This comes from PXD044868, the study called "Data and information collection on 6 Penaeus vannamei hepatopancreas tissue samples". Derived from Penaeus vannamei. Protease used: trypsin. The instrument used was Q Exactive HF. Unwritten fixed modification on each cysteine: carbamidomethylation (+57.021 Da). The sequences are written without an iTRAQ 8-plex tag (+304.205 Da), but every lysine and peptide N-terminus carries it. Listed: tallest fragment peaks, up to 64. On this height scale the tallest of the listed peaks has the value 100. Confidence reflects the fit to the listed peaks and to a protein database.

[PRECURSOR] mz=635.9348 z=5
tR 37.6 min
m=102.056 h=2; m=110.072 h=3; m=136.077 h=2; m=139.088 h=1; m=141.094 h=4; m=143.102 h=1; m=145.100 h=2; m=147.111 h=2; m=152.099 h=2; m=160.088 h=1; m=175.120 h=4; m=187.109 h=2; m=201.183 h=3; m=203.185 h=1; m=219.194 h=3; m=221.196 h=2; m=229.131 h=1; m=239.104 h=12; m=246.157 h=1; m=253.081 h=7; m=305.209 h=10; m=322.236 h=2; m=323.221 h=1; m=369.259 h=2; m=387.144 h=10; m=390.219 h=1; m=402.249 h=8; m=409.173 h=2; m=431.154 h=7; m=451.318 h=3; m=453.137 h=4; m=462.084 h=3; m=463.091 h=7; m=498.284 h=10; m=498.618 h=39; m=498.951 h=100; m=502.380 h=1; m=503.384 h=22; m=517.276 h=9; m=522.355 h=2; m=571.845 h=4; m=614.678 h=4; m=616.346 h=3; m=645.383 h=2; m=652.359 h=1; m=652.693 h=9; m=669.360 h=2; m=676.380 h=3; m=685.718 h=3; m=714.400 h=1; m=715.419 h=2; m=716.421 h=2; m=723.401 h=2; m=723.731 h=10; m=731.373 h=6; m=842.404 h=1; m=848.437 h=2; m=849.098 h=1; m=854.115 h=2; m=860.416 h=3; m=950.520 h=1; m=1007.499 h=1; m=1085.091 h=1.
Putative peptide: KYGGQFPSRPDNVNFEDVDGVAR, probability 99%
PTMs: only the fixed ones
Molecular formula: C126[13C]14H215N39[15N]2O43
Calculated mass: 3174.6308 Da
Mass error: +2.1 ppm
Backbone bonds with an ion: 14 of 22
Precursor neutral mass: 3174.638 Da
Specificity: one end was not made by the enzyme
Peak identities: immonium E at 102.056, immonium Y at 136.077, y1 at 175.120, y2-NH3 at 229.131, y2 at 246.157, b1^2 at 369.259, y4 at 402.249, y5 at 517.276, b5^2 at 571.845, b11^3 at 614.678, y6 at 616.346, b6^2 at 645.383, b12^3 at 652.693, b13^3 at 685.718, b14^3 at 723.731, y7 at 731.373, y8-H2O at 842.404, b17^3 at 854.115, y8 at 860.416, b14^2 at 1085.091